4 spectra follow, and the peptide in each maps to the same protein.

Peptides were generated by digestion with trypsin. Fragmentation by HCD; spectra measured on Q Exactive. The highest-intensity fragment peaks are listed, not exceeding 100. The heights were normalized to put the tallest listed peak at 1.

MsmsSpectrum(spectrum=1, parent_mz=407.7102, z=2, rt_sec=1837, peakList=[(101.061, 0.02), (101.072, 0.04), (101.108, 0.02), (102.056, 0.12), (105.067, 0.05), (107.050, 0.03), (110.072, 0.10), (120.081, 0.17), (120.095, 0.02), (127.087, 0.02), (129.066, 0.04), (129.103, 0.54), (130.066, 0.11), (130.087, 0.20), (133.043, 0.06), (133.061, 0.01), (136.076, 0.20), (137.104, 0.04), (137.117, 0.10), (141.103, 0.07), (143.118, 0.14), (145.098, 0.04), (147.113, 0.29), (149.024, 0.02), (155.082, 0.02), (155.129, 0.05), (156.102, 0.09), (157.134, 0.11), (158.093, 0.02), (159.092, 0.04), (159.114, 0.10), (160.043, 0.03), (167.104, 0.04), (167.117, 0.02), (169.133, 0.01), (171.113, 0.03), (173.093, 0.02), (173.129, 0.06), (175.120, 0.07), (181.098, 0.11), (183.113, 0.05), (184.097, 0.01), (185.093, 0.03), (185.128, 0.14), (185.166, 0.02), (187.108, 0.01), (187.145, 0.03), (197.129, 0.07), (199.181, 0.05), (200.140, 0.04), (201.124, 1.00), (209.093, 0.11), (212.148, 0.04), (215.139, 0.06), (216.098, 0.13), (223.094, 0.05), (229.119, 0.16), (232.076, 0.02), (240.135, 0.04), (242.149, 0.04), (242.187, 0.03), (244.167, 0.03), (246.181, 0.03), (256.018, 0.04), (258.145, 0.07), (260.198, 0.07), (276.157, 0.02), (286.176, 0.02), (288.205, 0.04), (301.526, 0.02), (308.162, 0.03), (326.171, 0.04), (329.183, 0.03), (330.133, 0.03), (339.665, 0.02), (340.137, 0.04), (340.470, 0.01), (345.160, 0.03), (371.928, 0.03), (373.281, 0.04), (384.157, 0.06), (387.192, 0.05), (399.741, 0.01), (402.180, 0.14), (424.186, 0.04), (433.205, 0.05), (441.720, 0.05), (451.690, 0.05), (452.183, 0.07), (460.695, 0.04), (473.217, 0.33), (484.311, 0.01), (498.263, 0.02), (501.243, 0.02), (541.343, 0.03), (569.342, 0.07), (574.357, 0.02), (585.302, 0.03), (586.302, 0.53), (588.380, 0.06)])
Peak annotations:
y1	185.128
y2	242.149
y3	402.180
y4	473.217
y5	586.302
b2	229.119
y1-H2O	167.117
a2	201.124
internal LAC[Carbamidomethyl]	345.160
C(cam) immonium	133.043
What it could be: {"DILAC[Carbamidomethyl]GR[Label:13C(6)15N(4)]": 0.99}

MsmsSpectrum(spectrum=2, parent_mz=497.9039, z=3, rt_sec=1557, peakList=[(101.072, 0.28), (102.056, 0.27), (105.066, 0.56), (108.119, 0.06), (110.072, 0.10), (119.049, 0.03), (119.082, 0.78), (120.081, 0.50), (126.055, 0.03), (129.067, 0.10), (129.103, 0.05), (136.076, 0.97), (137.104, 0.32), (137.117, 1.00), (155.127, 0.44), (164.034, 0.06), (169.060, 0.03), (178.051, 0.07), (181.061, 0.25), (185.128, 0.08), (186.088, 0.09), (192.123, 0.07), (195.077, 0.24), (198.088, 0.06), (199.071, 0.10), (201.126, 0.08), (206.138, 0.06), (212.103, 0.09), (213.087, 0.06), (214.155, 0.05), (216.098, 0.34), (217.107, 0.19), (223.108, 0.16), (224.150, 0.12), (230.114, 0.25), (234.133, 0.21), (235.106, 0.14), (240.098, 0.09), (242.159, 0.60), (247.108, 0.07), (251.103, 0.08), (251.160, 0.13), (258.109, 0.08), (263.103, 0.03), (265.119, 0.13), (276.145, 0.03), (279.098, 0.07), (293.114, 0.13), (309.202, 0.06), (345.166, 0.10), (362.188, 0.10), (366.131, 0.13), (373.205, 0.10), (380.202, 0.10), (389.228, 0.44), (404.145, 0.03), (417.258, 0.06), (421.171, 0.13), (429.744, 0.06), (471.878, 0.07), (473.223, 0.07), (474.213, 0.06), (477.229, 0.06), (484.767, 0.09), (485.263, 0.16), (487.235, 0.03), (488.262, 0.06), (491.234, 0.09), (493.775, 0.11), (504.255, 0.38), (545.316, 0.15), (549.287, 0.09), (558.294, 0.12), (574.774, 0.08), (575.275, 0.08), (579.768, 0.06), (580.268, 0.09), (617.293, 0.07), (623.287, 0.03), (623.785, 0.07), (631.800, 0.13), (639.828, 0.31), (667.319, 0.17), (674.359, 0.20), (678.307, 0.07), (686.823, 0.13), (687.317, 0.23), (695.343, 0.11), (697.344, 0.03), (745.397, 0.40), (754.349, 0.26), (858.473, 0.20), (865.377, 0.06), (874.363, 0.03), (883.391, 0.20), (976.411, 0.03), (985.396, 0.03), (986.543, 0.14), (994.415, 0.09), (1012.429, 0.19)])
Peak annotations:
y1	155.127
y2	242.159
y3	389.228
y4	504.255
y5	667.319
y6	754.349
y7	883.391
y8	1012.429
y9^2	574.774
y10^2	631.800
b2	230.114
y1-H2O	137.117
y2-H2O	224.150
y7-H2O	865.377
y8-H2O	994.415
y10-NH3^2	623.287
y11-H2O^2	686.823
y11-NH3^2	687.317
b2-H2O	212.103
b2-NH3	213.087
internal SYD	366.131
internal NK[Label:13C(6)15N(2)]E	380.202
Q immonium	101.072
E immonium	102.056
F immonium	120.081
Y immonium	136.076
y9^2 iso1	575.275
What it could be: {"TQNK[Label:13C(6)15N(2)]EESYDFSK[Label:13C(6)15N(2)]": 0.99}

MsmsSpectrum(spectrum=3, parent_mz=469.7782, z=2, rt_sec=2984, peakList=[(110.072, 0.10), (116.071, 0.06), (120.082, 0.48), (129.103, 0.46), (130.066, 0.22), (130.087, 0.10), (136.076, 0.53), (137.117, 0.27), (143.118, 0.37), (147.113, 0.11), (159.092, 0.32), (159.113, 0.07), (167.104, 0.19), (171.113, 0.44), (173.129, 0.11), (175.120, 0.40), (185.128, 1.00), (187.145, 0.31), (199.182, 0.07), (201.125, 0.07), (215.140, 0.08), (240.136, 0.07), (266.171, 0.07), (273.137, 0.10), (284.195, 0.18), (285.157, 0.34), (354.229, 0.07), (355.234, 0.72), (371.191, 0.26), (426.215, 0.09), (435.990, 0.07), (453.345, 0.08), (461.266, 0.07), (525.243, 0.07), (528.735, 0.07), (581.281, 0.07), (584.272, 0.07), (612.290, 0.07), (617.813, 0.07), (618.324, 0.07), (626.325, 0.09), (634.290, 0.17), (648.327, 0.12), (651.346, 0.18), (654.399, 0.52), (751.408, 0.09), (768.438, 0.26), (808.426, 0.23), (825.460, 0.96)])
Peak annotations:
y1	185.128
y2	284.195
y3	355.234
y5	654.399
y6	768.438
y7	825.460
b2	171.113
b3	285.157
y6-NH3	751.408
a2	143.118
prec-NH3^2	461.266
W immonium	159.092
What it could be: {"LGNWLAVR[Label:13C(6)15N(4)]": 0.99}

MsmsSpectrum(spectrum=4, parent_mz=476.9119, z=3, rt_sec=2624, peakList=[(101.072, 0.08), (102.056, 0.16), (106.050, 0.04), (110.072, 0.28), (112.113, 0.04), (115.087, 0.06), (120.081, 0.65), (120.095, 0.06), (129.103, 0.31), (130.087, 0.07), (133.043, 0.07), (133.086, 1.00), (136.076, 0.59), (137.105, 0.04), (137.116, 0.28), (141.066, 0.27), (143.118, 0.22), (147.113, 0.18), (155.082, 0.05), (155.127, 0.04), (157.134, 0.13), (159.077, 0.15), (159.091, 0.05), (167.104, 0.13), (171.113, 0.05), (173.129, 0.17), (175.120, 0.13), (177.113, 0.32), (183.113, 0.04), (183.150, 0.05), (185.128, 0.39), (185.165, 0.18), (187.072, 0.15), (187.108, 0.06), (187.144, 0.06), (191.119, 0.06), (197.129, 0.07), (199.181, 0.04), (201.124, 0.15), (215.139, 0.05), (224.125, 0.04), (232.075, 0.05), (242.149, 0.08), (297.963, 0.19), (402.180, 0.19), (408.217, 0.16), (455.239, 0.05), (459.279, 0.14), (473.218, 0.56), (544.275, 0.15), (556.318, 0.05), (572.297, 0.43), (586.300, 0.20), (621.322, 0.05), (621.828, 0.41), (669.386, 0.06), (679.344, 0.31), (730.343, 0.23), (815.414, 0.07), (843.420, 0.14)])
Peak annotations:
y1	185.128
y2	242.149
y3	402.180
y4	473.218
y5	586.300
y9^2	572.297
y10^2	621.828
y11^2	679.344
b2	187.072
b6	730.343
b7	843.420
a2	159.077
internal DVYR[Label:13C(6)15N(4)]	544.275
C(cam) immonium	133.043
Y immonium	136.076
What it could be: {"ADVYR[Label:13C(6)15N(4)]DILAC[Carbamidomethyl]GR[Label:13C(6)15N(4)]": 0.99}

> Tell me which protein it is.
Tight junction protein 2 (TJP2, Q9UDY2, Homo sapiens).

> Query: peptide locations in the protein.
ADVYRDILACGR (592-603), DILACGR (597-603), LGNWLAVR (642-649), TQNKEESYDFSK (1000-1011).

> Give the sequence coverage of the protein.
32 out of 1190 residues (3%).